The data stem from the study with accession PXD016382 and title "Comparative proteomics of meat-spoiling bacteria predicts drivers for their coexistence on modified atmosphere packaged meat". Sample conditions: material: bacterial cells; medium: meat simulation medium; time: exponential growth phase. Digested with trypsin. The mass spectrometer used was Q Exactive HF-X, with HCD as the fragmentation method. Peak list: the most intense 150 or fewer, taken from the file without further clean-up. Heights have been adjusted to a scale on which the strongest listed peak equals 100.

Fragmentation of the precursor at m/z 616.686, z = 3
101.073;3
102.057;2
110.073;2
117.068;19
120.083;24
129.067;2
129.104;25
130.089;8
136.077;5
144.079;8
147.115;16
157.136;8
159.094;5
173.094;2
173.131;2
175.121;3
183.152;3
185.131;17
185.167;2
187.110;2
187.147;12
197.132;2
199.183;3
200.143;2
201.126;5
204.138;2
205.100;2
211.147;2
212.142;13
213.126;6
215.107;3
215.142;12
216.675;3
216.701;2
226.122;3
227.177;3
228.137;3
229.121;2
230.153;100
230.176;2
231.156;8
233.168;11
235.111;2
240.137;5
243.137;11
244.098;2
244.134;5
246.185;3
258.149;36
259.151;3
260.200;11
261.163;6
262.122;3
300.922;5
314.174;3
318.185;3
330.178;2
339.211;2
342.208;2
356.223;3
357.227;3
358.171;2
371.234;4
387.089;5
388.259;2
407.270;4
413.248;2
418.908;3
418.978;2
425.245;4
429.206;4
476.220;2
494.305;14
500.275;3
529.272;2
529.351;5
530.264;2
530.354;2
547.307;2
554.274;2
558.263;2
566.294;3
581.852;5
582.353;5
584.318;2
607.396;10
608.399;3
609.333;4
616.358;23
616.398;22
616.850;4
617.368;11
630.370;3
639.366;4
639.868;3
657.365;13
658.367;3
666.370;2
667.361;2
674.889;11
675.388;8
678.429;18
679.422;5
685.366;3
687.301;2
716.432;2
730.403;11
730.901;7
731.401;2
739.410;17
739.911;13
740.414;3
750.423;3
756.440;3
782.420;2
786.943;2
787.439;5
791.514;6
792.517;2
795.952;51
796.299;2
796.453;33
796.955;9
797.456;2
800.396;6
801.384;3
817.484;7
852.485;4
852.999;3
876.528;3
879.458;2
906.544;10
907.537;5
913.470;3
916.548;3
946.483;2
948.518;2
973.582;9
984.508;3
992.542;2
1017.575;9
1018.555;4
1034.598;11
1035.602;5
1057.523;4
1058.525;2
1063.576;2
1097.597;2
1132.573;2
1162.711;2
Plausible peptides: {"[Carbamidomethyl]-SLLEADKQDLALSFLK": "80%", "another sequence or form": "20%"}
Ions assigned:
101.073: immonium Q
102.057: immonium E
117.068: a1
120.083: immonium F
129.104: y1-H2O
130.089: y1-NH3
147.115: y1
157.136: internal-LA-CO
173.131: internal-LS-CO
185.131: internal-LA
199.183: internal-LL-CO
201.126: internal-LS
204.138: y3++
215.142: internal-LE-CO
227.177: internal-LL
229.121: internal-DL
230.153: a2
231.156: a2 isotope
233.168: internal-FL-CO
235.111: internal-SF
240.137: b2-H2O
243.137: internal-LE
244.098: internal-QD
244.134: internal-DK
258.149: b2
259.151: b2 isotope
260.200: y2
261.163: internal-FL
314.174: internal-LEA
356.223: internal-LLE
371.234: b3
407.270: y3
413.248: internal-DLAL
429.206: internal-LEAD
494.305: y4
500.275: b4
529.272: b9++
581.852: y10++
582.353: y10++ isotope
607.396: y5
608.399: y5 isotope
630.370: y11-H2O++
639.366: y11++
639.868: y11++ isotope
666.370: y12-NH3++
674.889: y12++
675.388: y12++ isotope
678.429: y6
730.403: y13-H2O++
730.901: y13-H2O++ isotope
731.401: y13-H2O++ 2nd isotope
739.410: y13++
739.911: y13++ isotope
740.414: y13++ 2nd isotope
786.943: y14-H2O++
787.439: y14-NH3++
791.514: y7
792.517: y7 isotope
795.952: y14++
796.453: y14++ isotope
796.955: y14++ 2nd isotope
797.456: y14++ 3rd isotope
852.485: y15++
906.544: y8
1017.575: y9-NH3
1034.598: y9
1035.602: y9 isotope
1057.523: b9
1058.525: b9 isotope
1162.711: y10